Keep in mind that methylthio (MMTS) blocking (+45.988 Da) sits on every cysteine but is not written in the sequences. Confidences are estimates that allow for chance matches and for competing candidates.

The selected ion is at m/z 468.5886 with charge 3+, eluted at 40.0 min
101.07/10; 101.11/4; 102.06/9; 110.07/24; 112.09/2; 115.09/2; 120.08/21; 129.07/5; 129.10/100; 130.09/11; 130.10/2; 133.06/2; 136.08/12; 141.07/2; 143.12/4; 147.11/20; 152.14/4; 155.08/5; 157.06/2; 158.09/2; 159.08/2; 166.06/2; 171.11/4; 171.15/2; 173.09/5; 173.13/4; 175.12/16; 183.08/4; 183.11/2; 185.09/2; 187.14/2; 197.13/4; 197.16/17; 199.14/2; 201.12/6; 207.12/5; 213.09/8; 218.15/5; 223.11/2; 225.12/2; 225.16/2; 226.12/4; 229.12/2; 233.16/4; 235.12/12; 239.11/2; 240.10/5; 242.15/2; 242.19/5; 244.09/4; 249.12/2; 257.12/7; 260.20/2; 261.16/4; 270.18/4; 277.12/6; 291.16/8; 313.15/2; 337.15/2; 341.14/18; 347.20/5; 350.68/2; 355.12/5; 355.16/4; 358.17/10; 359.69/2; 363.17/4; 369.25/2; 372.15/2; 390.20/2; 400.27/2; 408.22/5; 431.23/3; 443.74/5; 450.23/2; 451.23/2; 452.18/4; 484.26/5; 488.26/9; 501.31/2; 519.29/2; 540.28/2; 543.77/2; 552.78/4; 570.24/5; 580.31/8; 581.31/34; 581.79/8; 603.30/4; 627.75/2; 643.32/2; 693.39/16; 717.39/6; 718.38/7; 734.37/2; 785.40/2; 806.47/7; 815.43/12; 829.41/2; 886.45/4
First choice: KIFEAPHPHATR (prob. 99%)
PTMs: none
Theoretical neutral mass: 1402.7470 Da
Precursor error: -2.1 ppm
Intensity explained: 29%
Bonds covered: 8 of 11
Protein: NAD-dependent malic enzyme, mitochondrial (MAE1, P36013)
Taxon: Saccharomyces cerevisiae
Precursor neutral mass: 1402.744 Da
Ion assignments: y(1) at 175.12; y(3) at 347.20; y(4) at 484.26; y(5) at 581.31; y(5)(2+) at 291.16; y(6) at 718.38; y(6)(2+) at 359.69; y(7) at 815.43; y(7)(2+) at 408.22; y(8) at 886.45; y(8)(2+) at 443.74; y(10)(2+) at 581.79; b(2) at 242.19; y(1)-NH3 at 158.09; y(6)-H2O(2+) at 350.68; b(2)-NH3 at 225.16; a(1) at 101.11; int(IFE) at 390.20; immonium E at 102.06; immonium H at 110.07; immonium R-NH3 at 112.09; immonium F at 120.08

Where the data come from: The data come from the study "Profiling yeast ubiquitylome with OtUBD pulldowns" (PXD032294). The origin of the sample is Saccharomyces cerevisiae. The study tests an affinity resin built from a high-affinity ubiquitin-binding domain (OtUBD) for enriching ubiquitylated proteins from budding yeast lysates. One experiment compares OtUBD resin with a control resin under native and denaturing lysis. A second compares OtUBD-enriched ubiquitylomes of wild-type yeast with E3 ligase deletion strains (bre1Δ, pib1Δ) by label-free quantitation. Recorded for this sample: material: whole cell lysate, affinity pulldown eluate; medium: YPD; time: mid-exponential phase. The digest was prepared with trypsin. Instrument: Q Exactive.